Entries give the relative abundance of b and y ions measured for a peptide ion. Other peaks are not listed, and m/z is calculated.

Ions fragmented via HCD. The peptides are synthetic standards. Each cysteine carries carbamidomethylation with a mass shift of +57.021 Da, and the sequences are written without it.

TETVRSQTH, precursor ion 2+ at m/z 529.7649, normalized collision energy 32
156.077 (rel. int. 100) y1 | 231.098 (rel. int. 29) b2 | 257.124 (rel. int. 16) y2 | 332.145 (rel. int. 5) b3 | 414.720 (rel. int. 17) y7++
472.215 (rel. int. 6) y4 | 479.241 (rel. int. 11) y8++ | 587.315 (rel. int. 4) b5 | 628.316 (rel. int. 7) y5 | 674.347 (rel. int. 6) b6
727.385 (rel. int. 8) y6 | 802.405 (rel. int. 21) b7 | 828.432 (rel. int. 45) y7 | 903.453 (rel. int. 32) b8 | 957.475 (rel. int. 6) y8

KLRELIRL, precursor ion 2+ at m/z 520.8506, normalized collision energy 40
132.102 (rel. int. 58) y1 | 242.186 (rel. int. 19) b2 | 288.203 (rel. int. 55) y2 | 320.711 (rel. int. 29) b5++ | 377.253 (rel. int. 26) b6++
398.287 (rel. int. 32) b3 | 400.261 (rel. int. 81) y6++ | 401.287 (rel. int. 55) y3 | 455.303 (rel. int. 77) b7++ | 456.803 (rel. int. 35) y7++
514.371 (rel. int. 48) y4 | 527.330 (rel. int. 39) b4 | 640.414 (rel. int. 74) b5 | 643.414 (rel. int. 94) y5 | 753.498 (rel. int. 100) b6

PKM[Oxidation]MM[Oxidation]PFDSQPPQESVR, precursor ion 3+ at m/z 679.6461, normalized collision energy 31
175.119 (rel. int. 4) y1 | 226.155 (rel. int. 3) b2 | 358.190 (rel. int. 13) y6++ | 361.219 (rel. int. 4) y3 | 374.663 (rel. int. 1) b6++
406.717 (rel. int. 86) y7++ | 448.197 (rel. int. 3) b7++ | 490.262 (rel. int. 3) y4 | 504.231 (rel. int. 2) b4 | 505.711 (rel. int. 13) b8++
549.227 (rel. int. 7) b9++ | 613.256 (rel. int. 6) b10++ | 618.321 (rel. int. 5) y5 | 651.266 (rel. int. 9) b5 | 715.373 (rel. int. 38) y6
812.426 (rel. int. 100) y7 | 895.387 (rel. int. 2) b7 | 940.485 (rel. int. 3) y8 | 1027.517 (rel. int. 5) y9 | 1142.544 (rel. int. 3) y10
1225.505 (rel. int. 6) b10